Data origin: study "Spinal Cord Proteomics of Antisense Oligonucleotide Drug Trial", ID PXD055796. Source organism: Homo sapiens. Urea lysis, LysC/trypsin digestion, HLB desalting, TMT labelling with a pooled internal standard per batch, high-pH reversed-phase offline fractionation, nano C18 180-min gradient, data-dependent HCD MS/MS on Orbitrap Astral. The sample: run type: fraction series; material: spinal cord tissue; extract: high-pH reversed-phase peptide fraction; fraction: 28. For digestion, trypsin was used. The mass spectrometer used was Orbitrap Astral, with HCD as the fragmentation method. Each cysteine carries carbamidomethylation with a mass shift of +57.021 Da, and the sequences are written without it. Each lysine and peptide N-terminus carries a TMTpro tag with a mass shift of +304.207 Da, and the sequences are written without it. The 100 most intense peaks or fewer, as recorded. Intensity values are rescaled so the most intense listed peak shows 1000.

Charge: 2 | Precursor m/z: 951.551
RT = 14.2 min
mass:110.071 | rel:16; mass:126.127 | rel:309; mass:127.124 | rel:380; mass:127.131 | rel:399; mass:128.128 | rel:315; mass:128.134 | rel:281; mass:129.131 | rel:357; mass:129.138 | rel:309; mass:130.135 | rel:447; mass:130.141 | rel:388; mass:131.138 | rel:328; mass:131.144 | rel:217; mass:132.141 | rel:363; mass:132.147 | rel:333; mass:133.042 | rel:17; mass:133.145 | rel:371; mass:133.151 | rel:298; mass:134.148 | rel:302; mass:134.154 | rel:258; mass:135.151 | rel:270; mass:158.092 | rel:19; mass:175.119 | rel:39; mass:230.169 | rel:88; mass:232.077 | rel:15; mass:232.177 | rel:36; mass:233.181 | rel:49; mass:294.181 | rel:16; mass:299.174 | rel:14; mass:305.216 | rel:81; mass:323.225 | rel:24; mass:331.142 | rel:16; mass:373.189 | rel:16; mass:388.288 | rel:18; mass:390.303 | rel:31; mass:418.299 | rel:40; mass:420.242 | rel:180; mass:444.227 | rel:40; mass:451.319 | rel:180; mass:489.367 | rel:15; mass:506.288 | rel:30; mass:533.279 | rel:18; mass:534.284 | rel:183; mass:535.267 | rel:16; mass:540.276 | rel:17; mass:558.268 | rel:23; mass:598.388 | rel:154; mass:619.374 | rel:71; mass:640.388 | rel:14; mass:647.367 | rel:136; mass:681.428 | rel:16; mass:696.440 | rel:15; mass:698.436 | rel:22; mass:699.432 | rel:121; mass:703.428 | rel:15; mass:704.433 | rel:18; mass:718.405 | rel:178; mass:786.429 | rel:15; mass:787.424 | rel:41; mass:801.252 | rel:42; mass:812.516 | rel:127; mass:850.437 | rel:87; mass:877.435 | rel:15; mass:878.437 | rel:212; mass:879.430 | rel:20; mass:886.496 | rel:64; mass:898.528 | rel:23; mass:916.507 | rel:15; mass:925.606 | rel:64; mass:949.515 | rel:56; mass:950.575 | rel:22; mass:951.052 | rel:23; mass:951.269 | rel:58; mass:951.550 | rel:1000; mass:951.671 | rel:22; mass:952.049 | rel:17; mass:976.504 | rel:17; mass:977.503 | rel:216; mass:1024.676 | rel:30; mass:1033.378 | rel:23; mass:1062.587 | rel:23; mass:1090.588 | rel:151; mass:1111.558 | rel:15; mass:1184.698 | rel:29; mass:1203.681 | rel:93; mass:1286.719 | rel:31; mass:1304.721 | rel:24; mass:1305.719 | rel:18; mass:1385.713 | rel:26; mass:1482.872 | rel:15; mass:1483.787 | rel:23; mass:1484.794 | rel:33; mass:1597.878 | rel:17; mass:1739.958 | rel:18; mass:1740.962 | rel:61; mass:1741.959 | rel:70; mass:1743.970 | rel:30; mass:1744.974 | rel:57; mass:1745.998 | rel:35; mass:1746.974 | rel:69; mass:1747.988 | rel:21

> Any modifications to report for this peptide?
None.

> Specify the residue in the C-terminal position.
Lysine, K.

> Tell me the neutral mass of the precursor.
1901.087 Da, calculated as (m/z − 1.00728) × 2.

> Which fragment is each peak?
451.319  y1 +K
598.388  y2 +F
699.432  y3 +T
812.516  y4 +L
925.606  y5 +I
1024.676  y6 +V
1184.698  y7 +C
1482.872  y10 +NIA
420.242  b1 +D
534.284  b2 +N
647.367  b3 +I
718.405  b4 +A
878.437  b5 +C
977.503  b6 +V
1090.588  b7 +I
1203.681  b8 +L
1304.721  b9 +T
681.428  y3-H2O
1286.719  b9-H2O
506.288  a2
619.374  a3
850.437  a5
949.515  a6
1062.587  a7
951.550  prec^2
232.077  int AC
299.174  int NIA
331.142  int ACV
373.189  int CVI
444.227  int IACV
133.042  imm(C(cam))
305.216  cleaved tag
126.127  tag reporter
127.124  tag reporter
127.131  tag reporter
128.128  tag reporter
128.134  tag reporter
129.131  tag reporter
129.138  tag reporter
130.135  tag reporter
130.141  tag reporter
131.138  tag reporter
131.144  tag reporter
132.141  tag reporter
132.147  tag reporter
133.145  tag reporter
133.151  tag reporter
134.148  tag reporter
134.154  tag reporter
135.151  tag reporter
952.049  prec^2+i
1305.719  b9+i

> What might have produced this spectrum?
DNIACVILTFK
Confidence in the match: high

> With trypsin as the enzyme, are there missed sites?
None.